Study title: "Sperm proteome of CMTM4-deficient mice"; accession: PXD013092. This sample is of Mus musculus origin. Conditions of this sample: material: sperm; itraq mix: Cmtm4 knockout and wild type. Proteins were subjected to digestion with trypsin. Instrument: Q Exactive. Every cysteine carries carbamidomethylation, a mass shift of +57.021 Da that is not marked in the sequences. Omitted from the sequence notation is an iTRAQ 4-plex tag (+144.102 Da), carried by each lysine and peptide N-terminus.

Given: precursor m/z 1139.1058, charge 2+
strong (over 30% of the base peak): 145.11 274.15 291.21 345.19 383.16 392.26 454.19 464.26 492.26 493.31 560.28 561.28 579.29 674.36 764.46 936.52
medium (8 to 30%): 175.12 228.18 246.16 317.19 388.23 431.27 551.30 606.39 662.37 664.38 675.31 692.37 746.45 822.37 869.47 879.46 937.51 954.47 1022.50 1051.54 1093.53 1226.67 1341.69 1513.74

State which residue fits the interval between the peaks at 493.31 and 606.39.
Observed 113.08, residue mass 113.08, matched to leucine or isoleucine (L/I).

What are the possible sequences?
EAFSLFDKDGDGTITTK
Certainty: almost certain
Close rivals: none found

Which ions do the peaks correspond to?
145.11 tag ion, 246.16 a1, 274.15 b1, 291.21 y1, 317.19 a2, 345.19 b2, 388.23 int(DK), 392.26 y2, 464.26 a3, 492.26 b3, 493.31 y3, 551.30 a4, 560.28 int(DKDG), 561.28 b4-H2O, 579.29 b4, 606.39 y4, 662.37 y10++, 664.38 a5, 674.36 b5-H2O, 692.37 b5, 746.45 y6-H2O, 764.46 y6, 954.47 b7, 1051.54 y9, 1226.67 b8, 1341.69 b9, 1513.74 b11

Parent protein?
Calmodulin-1 (Calm1, P0DP26), residues 15 to 31; number of other genes with the same peptide: 1.

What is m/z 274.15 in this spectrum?
The peak at m/z 274.15 is the ion b1, which here means the first residue (E), charge 1+.

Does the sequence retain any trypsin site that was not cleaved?
1 missed, following K8.